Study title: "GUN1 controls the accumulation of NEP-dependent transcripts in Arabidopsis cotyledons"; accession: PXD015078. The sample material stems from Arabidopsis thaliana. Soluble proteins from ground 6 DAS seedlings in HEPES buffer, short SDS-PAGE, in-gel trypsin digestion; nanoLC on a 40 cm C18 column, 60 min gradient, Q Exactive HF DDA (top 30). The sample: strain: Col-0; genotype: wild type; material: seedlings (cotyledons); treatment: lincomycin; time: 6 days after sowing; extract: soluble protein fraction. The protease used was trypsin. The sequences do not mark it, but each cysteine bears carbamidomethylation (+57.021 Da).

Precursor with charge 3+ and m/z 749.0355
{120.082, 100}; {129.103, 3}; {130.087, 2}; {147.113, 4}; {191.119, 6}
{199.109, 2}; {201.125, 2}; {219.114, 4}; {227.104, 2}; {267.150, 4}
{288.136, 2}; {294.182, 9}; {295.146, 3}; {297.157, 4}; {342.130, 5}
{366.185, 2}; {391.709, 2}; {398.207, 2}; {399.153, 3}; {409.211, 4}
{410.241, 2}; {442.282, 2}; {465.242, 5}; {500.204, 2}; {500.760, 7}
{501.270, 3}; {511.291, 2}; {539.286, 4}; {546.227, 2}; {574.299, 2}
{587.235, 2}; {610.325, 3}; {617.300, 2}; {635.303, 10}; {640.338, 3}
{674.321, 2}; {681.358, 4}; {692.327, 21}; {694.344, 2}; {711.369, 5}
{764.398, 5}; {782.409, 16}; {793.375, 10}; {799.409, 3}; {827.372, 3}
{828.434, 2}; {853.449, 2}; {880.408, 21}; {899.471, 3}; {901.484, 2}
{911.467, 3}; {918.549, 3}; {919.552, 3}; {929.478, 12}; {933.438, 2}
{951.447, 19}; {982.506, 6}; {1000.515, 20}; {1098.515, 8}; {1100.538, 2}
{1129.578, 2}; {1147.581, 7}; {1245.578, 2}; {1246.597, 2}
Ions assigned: imm. F at 120.082 | y1-H2O at 129.103 | y1-NH3 at 130.087 | y1 at 147.113 | internal AF-CO at 191.119 | b2 at 199.109 | internal AF at 219.114 | internal PE at 227.104 | internal FF-CO at 267.150 | y2 at 294.182 | internal FF at 295.146 | internal PAQ at 297.157 | internal PED at 342.130 | internal FAF at 366.185 | b4 at 398.207 | internal GPED at 399.153 | y3 at 409.211 | internal PAQL at 410.241 | b5 at 511.291 | internal PAQLE at 539.286 | internal PAQLEA at 610.325 | y5-H2O at 617.300 | y5 at 635.303 | b6 at 640.338 | y6-H2O at 674.321 | y6 at 692.327 | b7-NH3 at 694.344 | b7 at 711.369 | b8-H2O at 764.398 | b8 at 782.409 | y7 at 793.375 | y8 at 880.408 | a9 at 901.484 | b9-H2O at 911.467 | b9 at 929.478 | y9-H2O at 933.438 | y9 at 951.447 | b10-H2O at 982.506 | b10 at 1000.515 | y10 at 1098.515 | b11-H2O at 1129.578 | b11 at 1147.581 | y11 at 1245.578
Rank 1: TPAQLEAAFAFFASTGPEDFK (confidence 0.98)
Formula: C105H149N23O32; Monoisotopic mass: 2244.0739 Da; Mass error: +4.8 ppm; Share of listed intensity explained: 86%; Backbone bonds with an ion: 17 of 20; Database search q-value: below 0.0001; Neutral mass: 2244.085 Da